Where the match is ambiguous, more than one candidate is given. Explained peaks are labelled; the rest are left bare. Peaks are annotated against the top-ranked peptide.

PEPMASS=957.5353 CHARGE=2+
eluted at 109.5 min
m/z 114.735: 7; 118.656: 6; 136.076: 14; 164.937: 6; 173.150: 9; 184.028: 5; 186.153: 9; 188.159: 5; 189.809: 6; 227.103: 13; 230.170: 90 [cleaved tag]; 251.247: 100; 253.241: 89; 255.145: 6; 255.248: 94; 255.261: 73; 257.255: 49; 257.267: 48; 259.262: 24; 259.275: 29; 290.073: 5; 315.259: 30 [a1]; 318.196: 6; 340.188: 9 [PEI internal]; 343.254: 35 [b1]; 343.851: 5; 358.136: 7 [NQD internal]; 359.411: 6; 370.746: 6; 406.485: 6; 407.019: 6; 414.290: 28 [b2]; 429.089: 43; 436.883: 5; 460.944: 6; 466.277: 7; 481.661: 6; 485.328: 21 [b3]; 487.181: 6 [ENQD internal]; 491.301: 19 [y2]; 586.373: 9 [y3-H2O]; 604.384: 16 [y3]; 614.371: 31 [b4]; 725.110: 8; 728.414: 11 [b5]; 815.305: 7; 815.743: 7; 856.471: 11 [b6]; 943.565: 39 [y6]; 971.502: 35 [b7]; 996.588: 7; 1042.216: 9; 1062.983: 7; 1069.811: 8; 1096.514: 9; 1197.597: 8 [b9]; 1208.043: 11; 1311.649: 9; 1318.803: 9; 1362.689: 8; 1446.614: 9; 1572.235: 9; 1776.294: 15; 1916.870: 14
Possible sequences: {"(tmt)-LAAENQDPEIIK(tmt)D": "high, 99%"}
PTMs: a TMT 6/10/11-plex tag on the N-terminus and a TMT 6/10/11-plex tag on K12 | Precursor error: +2.6 ppm | Intensity explained: 32% | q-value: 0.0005 | Measured neutral mass: 1913.056 Da

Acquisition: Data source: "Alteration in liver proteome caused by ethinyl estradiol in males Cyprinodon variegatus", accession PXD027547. The sample analysed here came from Cyprinodon variegatus. The sample: run type: fraction series; material: liver; sex: male; TMT mix: 5 ethinyl estradiol 100 ng/L pools and 5 solvent control (DMSO) pools; time: 7 days exposure. The proteins were cleaved with trypsin. Data were collected on LTQ Orbitrap Elite.